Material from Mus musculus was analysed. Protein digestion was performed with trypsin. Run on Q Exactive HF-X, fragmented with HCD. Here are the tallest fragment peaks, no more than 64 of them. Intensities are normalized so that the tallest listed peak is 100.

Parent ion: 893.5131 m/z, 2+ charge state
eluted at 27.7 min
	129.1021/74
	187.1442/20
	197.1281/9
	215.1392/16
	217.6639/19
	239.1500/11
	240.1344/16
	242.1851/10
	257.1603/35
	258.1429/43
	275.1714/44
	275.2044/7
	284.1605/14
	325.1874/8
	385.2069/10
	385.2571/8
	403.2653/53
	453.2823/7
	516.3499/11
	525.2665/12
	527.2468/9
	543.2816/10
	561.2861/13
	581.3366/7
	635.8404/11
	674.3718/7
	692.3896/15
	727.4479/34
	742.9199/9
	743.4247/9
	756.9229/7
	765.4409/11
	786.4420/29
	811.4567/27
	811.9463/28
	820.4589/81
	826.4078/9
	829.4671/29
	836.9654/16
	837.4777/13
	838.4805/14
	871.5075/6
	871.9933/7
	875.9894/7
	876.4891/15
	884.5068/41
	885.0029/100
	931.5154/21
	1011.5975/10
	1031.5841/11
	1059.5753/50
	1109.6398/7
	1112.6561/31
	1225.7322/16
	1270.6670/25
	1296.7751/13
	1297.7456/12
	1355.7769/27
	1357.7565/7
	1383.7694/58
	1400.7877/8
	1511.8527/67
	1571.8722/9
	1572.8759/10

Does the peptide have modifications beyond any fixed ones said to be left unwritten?
No, none.

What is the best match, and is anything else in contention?
LTSTSAITRQPNIKQK
Confidence: near certain, 99%

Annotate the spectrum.
129.1021 (y1-H2O), 187.1442 (a2), 197.1281 (b2-H2O), 215.1392 (b2), 242.1851 (internal IK), 257.1603 (y2-H2O), 258.1429 (y2-NH3), 275.1714 (y2), 284.1605 (b3-H2O), 325.1874 (internal PNI), 385.2069 (b4-H2O), 385.2571 (y3-H2O), 403.2653 (y3), 453.2823 (internal PNIK), 516.3499 (y4), 543.2816 (b6-H2O), 561.2861 (b6), 581.3366 (internal PNIKQ), 635.8404 (b12^2), 674.3718 (b7), 692.3896 (b13^2), 727.4479 (y6), 742.9199 (y13^2), 743.4247 (y13^2 M+1), 786.4420 (y14^2), 811.4567 (b15-H2O^2), 811.9463 (b15-NH3^2), 820.4589 (b15^2), 836.9654 (y15^2), 838.4805 (y7-NH3), 884.5068 (parent-H2O^2), 885.0029 (parent-NH3^2), 931.5154 (b9), 1011.5975 (y8), 1031.5841 (a10), 1059.5753 (b10), 1112.6561 (y9), 1225.7322 (y10), 1270.6670 (b12), 1296.7751 (y11), 1383.7694 (b13), 1511.8527 (b14), 1571.8722 (y14), 1572.8759 (y14 M+1)